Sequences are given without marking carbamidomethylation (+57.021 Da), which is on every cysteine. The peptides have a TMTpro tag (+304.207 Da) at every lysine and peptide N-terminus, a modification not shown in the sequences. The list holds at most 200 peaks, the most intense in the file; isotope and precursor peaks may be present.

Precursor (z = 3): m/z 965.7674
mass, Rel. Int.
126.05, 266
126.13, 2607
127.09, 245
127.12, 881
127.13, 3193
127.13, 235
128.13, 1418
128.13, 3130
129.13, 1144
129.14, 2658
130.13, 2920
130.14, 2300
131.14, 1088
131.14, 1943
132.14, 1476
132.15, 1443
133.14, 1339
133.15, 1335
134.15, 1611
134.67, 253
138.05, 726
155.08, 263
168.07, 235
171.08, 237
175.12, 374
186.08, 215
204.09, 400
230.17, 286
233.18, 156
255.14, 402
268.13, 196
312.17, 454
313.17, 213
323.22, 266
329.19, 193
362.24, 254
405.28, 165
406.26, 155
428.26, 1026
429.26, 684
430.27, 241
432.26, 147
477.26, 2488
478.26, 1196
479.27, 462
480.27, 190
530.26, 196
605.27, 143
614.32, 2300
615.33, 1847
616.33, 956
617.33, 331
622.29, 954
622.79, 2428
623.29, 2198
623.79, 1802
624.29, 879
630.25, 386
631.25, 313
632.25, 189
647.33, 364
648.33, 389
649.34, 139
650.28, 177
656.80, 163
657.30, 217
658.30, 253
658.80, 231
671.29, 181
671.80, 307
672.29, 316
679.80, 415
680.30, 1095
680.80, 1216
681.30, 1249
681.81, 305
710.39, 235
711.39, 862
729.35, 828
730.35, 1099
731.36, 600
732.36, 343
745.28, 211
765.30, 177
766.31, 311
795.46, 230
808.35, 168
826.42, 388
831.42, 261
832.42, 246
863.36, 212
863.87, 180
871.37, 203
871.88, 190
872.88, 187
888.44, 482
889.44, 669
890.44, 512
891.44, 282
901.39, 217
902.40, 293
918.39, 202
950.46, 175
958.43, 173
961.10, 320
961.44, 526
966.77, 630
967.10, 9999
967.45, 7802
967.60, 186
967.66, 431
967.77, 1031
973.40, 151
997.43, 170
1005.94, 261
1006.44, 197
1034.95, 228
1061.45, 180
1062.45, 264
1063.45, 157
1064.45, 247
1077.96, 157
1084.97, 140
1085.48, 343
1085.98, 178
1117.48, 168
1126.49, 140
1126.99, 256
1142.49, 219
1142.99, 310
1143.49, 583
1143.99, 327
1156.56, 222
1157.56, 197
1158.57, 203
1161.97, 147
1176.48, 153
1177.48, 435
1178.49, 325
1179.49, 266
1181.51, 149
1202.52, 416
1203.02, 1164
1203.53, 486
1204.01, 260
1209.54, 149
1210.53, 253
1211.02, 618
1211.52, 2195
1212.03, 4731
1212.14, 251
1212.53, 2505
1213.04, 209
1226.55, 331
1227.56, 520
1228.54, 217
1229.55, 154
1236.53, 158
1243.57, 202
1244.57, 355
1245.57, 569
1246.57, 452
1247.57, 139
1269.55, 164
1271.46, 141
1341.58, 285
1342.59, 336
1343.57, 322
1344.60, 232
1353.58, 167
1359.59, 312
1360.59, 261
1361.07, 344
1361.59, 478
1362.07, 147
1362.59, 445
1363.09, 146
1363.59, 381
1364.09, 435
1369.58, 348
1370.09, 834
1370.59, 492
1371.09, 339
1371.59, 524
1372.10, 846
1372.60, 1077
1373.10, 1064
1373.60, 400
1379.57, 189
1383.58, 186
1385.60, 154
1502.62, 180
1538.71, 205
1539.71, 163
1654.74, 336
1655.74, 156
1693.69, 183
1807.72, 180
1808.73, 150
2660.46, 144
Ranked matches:
  GDP[+15.9949]GPSGPP[+15.9949]GPP[+15.9949]GDDGERGDDGEVGPR (low)
Annotated peaks: 126.13 [reporter ion], 127.12 [reporter ion], 127.13 [reporter ion], 127.13 [reporter ion], 128.13 [reporter ion], 128.13 [reporter ion], 129.13 [reporter ion], 129.14 [reporter ion], 130.13 [reporter ion], 130.14 [reporter ion], 131.14 [reporter ion], 131.14 [reporter ion], 132.14 [reporter ion], 132.15 [reporter ion], 133.14 [reporter ion], 133.15 [reporter ion], 134.15 [reporter ion], 175.12 [y1], 255.14 [y2-17], 268.13 [internal P[+15.9949]GP], 312.17 [y3-17], 313.17 [y3-17 13C], 329.19 [y3], 362.24 [b1], 428.26 [y4], 477.26 [b2], 478.26 [b2 13C], 479.27 [b2 13C2], 480.27 [b2 13C3], 614.32 [y6], 615.33 [y6 13C], 616.33 [y6 13C2], 617.33 [y6 13C3], 622.29 [y12^2], 647.33 [b4], 671.29 [y13-17^2], 679.80 [y13^2], 729.35 [y7], 831.42 [b6], 832.42 [b6 13C], 888.44 [b7], 1243.57 [y12]

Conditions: Sampled organism(s): Homo sapiens. Proteins were subjected to digestion with trypsin. Instrument: Orbitrap Exploris 480; fragmentation: HCD.